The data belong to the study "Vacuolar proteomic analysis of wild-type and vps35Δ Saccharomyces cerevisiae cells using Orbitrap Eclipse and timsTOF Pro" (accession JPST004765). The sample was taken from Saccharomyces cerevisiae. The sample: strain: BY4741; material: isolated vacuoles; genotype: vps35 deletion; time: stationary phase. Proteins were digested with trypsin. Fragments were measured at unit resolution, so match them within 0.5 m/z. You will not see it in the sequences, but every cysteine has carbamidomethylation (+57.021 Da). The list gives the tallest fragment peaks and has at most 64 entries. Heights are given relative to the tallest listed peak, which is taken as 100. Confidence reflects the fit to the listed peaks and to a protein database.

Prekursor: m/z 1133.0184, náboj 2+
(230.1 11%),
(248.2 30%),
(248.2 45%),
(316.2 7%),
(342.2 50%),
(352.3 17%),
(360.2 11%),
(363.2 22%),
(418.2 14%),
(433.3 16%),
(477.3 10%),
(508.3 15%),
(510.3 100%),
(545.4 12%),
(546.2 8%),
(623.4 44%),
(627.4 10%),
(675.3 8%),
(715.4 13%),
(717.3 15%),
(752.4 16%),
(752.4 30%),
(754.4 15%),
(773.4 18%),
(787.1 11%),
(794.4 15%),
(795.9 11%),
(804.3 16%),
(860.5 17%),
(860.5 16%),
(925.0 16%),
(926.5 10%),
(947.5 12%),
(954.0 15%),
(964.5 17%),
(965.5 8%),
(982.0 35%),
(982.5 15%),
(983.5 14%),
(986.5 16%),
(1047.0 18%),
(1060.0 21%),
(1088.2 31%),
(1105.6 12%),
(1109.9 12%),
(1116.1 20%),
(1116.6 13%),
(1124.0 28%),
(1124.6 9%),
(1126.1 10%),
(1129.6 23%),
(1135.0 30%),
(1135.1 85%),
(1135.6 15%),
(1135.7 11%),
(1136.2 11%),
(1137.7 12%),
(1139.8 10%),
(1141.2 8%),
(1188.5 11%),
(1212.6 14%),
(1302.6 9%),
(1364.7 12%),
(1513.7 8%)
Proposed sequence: (ac)-MEGGEEEVERIPDELFDTK
Posterior probability: 99%
Elemental formula: C96H149N23O38S
Calculated monoisotopic mass: 2264.0155 Da
Precursor error: +3.0 ppm
Backbone bonds with an ion: 14 of 18
Protein's organism: Saccharomyces cerevisiae
Order not fixed by the main ion series: M1-E2, V8-R10, P12-D13
Peaks accounted for:
| m/z | ion |
|---|---|
| 248.2 | y(2) |
| 342.2 | b(3)-H2O |
| 360.2 | b(3) |
| 363.2 | y(3) |
| 510.3 | y(4) |
| 546.2 | b(5) |
| 623.4 | y(5) |
| 675.3 | b(6) |
| 752.4 | y(6) |
| 795.9 | y(13)^2 |
| 804.3 | b(7) |
| 860.5 | y(14)^2 |
| 925.0 | y(15)^2 |
| 947.5 | y(8)-NH3 |
| 964.5 | y(8) |
| 965.5 | y(8) M+1 |
| 982.0 | y(17)^2 |
| 1060.0 | b(18)^2 |
| 1124.0 | prec-H2O^2 |
| 1188.5 | b(10) |
| 1513.7 | b(13) |